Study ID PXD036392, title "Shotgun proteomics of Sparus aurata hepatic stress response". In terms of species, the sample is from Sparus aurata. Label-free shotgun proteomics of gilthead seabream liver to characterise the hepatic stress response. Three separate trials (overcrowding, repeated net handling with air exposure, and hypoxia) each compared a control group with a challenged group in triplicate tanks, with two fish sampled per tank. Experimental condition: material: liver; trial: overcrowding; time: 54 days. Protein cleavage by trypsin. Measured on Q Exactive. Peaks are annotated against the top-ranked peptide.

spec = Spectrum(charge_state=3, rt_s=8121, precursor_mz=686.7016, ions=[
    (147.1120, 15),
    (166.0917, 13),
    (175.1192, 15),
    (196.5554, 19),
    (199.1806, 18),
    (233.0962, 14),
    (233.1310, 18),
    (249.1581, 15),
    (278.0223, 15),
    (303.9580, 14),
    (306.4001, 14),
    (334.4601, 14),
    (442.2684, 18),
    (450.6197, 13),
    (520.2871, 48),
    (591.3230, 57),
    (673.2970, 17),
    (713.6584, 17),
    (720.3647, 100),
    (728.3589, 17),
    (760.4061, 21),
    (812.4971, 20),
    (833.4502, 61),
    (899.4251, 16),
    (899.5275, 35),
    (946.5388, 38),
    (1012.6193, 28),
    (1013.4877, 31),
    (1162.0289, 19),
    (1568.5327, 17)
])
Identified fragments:
- y1, 175.1192
- y4, 520.2871
- y5, 591.3230
- y6, 720.3647
- y7, 833.4502
- y8, 946.5388
- b7, 728.3589
- b10, 1013.4877
Proposed peptide: VQEQGSVVDAVILEAPFTR, probability 90%
Formula: C91H148N24O30
Theoretical neutral mass: 2057.0793 Da
Error: +1.8 ppm
Matched intensity: 49%
Bonds covered: 8 of 18
Protein match: AB hydrolase-1 domain-containing protein (A0A671WL38)
Organism: Sparus aurata
Residues whose order the peaks leave open: V1-V7, V8-A10, P16-T18